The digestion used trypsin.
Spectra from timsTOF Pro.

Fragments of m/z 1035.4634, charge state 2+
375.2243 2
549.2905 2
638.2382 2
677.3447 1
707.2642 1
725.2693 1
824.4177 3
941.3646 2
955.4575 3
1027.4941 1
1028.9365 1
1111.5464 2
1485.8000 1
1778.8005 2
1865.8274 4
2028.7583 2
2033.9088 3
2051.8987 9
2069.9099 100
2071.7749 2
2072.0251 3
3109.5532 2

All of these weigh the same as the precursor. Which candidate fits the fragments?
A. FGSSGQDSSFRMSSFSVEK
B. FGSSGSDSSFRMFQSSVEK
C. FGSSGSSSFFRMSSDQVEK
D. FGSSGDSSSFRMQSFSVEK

Final answer: B, FGSSGSDSSFRMFQSSVEK. Series b and y, matched ions: 3 for A, 10 for B, 3 for C and 8 for D.

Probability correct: 99%
Ions assigned: y3 (375.2243), y5 (549.2905), y6 (677.3447), y7 (824.4177), y8 (955.4575), y9 (1111.5464), y16 (1778.8005), y17 (1865.8274), b7 (638.2382), b8 (725.2693), b8-H2O (707.2642), b10-H2O (941.3646), parent (2069.9099)